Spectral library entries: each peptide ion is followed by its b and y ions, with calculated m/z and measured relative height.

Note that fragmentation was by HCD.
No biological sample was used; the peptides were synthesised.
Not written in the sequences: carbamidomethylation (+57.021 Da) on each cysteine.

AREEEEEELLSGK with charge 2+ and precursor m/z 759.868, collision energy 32
147.113=0.29 = y1
204.134=0.58 = y2
228.146=0.04 = b2
291.166=1.00 = y3
357.188=0.03 = b3
372.662=0.02 = b6 2+
404.250=0.29 = y4
437.183=0.05 = b7 2+
486.231=0.06 = b4
501.704=0.16 = b8 2+
517.334=0.15 = y5
558.246=0.05 = b9 2+
615.273=0.08 = b5
646.377=0.06 = y6
658.304=0.01 = b11 2+
744.316=0.14 = b6
775.420=0.03 = y7
873.358=0.25 = b7
904.462=0.03 = y8
1002.401=0.88 = b8
1033.505=0.02 = y9
1115.485=0.72 = b9
1162.547=0.03 = y10
1228.569=0.43 = b10
1291.590=0.04 = y11
1315.601=0.20 = b11
1372.623=0.12 = b12

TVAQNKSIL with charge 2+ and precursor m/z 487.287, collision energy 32
132.102=0.37 = y1
201.123=1.00 = b2
245.186=0.04 = y2
272.160=0.09 = b3
365.198=0.04 = b7 2+
460.313=0.15 = y4
514.262=0.05 = b5
574.356=0.25 = y5
642.357=0.52 = b6
702.414=0.11 = y6
729.389=0.45 = b7
773.452=0.87 = y7
842.473=0.07 = b8

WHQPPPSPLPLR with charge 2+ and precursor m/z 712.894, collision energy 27
175.119=0.01 = y1
324.146=0.58 = b2
385.256=0.02 = y3
438.769=0.05 = y8 2+
452.204=0.66 = b3
487.295=0.08 = y9 2+
551.324=0.02 = y10 2+
595.393=0.02 = y5
619.854=0.05 = y11 2+
779.477=0.02 = y7
876.530=0.07 = y8
973.583=1.00 = y9
1101.641=0.24 = y10